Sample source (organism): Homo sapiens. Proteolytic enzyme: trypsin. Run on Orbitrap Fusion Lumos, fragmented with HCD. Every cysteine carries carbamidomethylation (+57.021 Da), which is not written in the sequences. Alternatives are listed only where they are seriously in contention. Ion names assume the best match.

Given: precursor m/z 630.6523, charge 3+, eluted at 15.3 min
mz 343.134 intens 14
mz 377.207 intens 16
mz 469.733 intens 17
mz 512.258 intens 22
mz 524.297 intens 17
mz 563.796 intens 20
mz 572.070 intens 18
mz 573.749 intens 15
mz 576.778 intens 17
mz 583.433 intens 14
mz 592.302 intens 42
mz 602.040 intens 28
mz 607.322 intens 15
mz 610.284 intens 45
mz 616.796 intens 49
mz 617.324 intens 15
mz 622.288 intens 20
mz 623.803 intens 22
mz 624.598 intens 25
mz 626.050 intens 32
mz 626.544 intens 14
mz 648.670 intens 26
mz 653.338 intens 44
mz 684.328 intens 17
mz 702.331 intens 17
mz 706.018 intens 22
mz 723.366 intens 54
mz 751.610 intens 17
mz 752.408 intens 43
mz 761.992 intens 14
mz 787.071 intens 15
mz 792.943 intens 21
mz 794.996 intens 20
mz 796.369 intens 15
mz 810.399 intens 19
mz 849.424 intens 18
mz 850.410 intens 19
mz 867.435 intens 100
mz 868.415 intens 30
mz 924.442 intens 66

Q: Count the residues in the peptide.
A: The peptide has 17 residues.

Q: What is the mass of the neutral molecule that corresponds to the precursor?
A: 1888.935 Da, the result of (m/z minus 1.00728) times 3.

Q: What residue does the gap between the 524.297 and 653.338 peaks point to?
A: Delta = 129.041; match: glutamate (E) (residue mass 129.043).

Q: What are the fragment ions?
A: y8 867.435; b8 924.442; b6 723.366; b5 610.284; y6 653.338; y7 752.408; b9++ 512.258; y8-NH3 850.410; b7 810.399; y8-H2O 849.424; y5 524.297

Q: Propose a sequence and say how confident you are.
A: {"HELTEISNVDVETQSGK[Label:2H(4)]": "99%"}

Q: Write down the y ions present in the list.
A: y5, y6, y7 and y8.